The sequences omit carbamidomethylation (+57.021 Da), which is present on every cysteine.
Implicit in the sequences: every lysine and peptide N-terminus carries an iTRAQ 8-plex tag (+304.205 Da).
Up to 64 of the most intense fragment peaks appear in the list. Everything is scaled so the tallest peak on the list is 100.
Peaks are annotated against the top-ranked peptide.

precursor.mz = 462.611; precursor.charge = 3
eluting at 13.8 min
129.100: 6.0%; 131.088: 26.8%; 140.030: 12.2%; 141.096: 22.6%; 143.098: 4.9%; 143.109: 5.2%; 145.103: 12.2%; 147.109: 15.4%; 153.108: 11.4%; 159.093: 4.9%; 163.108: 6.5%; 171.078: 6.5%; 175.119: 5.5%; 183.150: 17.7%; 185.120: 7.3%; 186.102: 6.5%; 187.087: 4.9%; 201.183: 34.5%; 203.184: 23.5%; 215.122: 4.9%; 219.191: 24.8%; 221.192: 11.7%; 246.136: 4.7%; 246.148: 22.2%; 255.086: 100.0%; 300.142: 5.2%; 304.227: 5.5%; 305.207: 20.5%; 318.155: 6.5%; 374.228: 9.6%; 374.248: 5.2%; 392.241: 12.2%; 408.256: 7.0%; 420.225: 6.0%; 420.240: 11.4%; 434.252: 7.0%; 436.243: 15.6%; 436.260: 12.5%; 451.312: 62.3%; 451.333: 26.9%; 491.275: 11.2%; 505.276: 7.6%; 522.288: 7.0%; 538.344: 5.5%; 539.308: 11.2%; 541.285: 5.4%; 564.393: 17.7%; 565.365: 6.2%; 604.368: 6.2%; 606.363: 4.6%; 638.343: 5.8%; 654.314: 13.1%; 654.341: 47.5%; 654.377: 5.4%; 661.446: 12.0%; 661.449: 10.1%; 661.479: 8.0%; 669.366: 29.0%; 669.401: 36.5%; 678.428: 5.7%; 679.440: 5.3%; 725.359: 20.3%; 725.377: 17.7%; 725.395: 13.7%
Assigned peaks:
451.31	y1+ +K
564.39	y2+ +I
661.45	y3+ +P
392.24	b1+ +S
539.31	b2+ +F
654.34	b3+ +D
725.38	b4+ +A
Likeliest peptide: SFDAPIK
How sure: 50%
Next best: SFDAPLK, 50%
Mass alone cannot separate the I and L versions.
Precursor neutral mass: 1384.811 Da

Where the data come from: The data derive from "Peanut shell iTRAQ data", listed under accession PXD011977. organism=Arachis hypogaea. The sample: run type: fraction series; material: shell; extract: high-pH reversed-phase peptide fraction; itraq channels: mixed treatment conditions. Proteins were cut into peptides with trypsin. Instrument: TripleTOF 5600.